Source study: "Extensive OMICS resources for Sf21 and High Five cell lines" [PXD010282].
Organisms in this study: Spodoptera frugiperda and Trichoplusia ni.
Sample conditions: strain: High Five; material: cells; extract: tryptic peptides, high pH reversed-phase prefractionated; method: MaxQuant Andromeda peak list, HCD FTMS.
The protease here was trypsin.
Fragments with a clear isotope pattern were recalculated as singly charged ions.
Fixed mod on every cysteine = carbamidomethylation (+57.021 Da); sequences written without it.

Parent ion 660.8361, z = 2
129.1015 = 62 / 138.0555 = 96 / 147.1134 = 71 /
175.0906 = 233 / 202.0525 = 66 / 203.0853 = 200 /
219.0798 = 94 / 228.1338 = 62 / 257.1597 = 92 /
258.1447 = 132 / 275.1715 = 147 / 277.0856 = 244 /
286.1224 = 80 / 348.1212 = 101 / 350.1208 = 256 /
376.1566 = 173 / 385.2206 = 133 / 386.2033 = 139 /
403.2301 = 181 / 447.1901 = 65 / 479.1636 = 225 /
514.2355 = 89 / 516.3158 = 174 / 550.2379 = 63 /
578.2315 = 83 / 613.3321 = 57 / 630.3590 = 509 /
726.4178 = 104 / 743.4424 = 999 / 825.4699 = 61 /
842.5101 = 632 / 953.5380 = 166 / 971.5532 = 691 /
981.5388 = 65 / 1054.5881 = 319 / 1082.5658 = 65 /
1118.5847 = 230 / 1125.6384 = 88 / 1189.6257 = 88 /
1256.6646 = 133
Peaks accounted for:
y1 +K	147.1134
y2 +Q	275.1715
y3 +Q	403.2301
y4 +L	516.3158
y5 +N	630.3590
y6 +L	743.4424
y7 +V	842.5101
y8 +E	971.5532
y9 +M[+15.9949]	1118.5847
y10 +A	1189.6257
b2 +MA	203.0853
b3 +M[+15.9949]	350.1208
b4 +E	479.1636
b5 +V	578.2315
y1-18	129.1015
y2-18	257.1597
y2-17	258.1447
y3-18	385.2206
y3-17	386.2033
y5-17	613.3321
y6-17	726.4178
y8-18	953.5380
y9-64	1054.5881
b3-64	286.1224
b5-64	514.2355
a2	175.0906
a5	550.2379
internal AM[+15.9949]	219.0798
internal LN	228.1338
internal M[+15.9949]E	277.0856
internal AM[+15.9949]E	348.1212
internal M[+15.9949]EV	376.1566
internal AM[+15.9949]EV	447.1901
Top hit: MAM[+15.9949]EVLNLQQK
Assignment confidence: 0.98
Molecular formula: C55H97N15O18S2; Theoretical neutral mass: 1319.6577 Da; Bond coverage: 10 of 10; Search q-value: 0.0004